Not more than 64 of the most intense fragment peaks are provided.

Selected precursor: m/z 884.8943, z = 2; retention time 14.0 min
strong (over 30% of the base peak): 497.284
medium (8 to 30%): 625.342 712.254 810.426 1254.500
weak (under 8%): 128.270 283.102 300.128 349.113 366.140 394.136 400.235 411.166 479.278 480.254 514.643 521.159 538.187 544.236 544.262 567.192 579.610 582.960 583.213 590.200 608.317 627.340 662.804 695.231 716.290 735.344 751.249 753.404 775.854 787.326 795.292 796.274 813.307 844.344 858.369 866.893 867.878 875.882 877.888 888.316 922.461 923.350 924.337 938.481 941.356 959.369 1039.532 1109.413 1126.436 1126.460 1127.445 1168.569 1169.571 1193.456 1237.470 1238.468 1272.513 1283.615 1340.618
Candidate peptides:
* [Carbamidomethyl]-ENQGDETQGQQPPQR [0.45]
* E[Carbamidomethyl]NQGDETQGQQPPQR [0.15]
* other [0.40]
The doubt is over which residue is modified.
Fragment annotation (best match):
- y4, 497.284
- y5, 625.342
- b6-H2O, 712.254
- b11-H2O, 1254.500
- y7, 810.426
- b11, 1272.513
- y12, 1340.618
- b3-H2O, 411.166
- b5-H2O, 583.213
- y3, 400.235
- y9, 1039.532
- b7-H2O, 813.307
- precursor-H2O^2+, 875.882
- y6, 753.404
- y8, 938.481
- y10 iso1, 1169.571
- y10, 1168.569
- b10-NH3, 1127.445
- y4-NH3, 480.254
- b8, 959.369
- y5-NH3, 608.317
- b10-H2O, 1126.436
- b2-H2O, 283.102
- y11, 1283.615
- b8-H2O, 941.356

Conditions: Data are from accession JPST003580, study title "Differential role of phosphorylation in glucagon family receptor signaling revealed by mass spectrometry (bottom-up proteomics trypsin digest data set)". Species of origin: Homo sapiens. Conditions of this sample: strain: FreeStyle 293-F; material: cells; treatment: vehicle (DMSO); time: 10 min. The protein sample was treated with trypsin for digestion.